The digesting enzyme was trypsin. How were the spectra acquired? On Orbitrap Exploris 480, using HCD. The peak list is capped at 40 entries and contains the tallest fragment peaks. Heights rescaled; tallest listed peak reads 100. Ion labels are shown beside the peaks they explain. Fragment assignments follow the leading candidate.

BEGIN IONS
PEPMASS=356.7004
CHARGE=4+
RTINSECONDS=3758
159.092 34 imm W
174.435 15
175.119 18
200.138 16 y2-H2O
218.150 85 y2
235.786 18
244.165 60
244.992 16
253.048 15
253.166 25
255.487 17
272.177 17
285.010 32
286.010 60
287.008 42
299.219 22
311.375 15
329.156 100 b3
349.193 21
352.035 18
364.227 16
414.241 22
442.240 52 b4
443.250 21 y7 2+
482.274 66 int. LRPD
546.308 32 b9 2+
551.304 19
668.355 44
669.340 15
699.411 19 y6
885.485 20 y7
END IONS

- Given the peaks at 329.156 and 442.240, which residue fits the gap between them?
  The match is leucine or isoleucine (L/I): gap 113.084, residue mass 113.084.

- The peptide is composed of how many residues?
  It contains 12 residues.

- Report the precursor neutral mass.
  1422.772 Da, from (m/z − 1.00728) × 4.

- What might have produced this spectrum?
  1) DGRLPWLRPDAK: 0.99

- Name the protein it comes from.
  S-adenosylmethionine synthase (metK, Q1LS34), residues 158 to 169.